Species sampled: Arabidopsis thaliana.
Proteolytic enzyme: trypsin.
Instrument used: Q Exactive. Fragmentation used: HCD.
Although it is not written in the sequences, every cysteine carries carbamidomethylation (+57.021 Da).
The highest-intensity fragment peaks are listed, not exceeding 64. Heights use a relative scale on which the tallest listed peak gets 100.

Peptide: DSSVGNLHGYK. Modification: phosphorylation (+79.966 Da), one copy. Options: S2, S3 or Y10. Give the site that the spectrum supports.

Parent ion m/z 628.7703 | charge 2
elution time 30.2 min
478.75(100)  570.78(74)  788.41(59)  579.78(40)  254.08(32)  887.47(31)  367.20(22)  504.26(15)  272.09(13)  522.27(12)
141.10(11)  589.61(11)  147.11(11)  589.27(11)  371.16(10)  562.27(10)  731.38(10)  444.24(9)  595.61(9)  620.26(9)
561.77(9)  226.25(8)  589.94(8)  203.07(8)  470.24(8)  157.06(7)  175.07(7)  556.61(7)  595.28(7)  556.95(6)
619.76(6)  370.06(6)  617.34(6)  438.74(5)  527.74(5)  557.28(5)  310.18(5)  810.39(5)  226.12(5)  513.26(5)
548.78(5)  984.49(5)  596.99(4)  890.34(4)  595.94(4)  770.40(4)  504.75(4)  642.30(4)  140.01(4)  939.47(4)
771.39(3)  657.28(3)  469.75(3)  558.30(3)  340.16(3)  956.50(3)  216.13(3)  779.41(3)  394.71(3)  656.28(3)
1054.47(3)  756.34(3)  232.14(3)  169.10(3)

The ions b2 at 203.07, y9^2+ at 527.74 and y9 at 1054.47 fit S3 and not S2. The observation of y3 at 367.20, y7 at 788.41 and y8 at 887.47 is consistent with S3 and inconsistent with Y10. It is on S3, making the peptide DSS[+79.9663]VGNLHGYK.

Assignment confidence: confident, 99%
Interpreted peaks:
147.11  y1
175.07  a2
203.07  b2
272.09  b3-H3PO4
310.18  y2
367.20  y3
370.06  b3
371.16  b4-H3PO4
394.71  y7^2+
444.24  y8^2+
478.75  y9-H3PO4^2+
504.26  y4
522.27  y10-H3PO4^2+
527.74  y9^2+
579.78  prec-H3PO4^2+
617.34  y5
619.76  prec-H2O^2+
620.26  prec-NH3^2+
731.38  y6
771.39  y7-NH3
788.41  y7
887.47  y8
890.34  b8
956.50  y9-H3PO4
1054.47  y9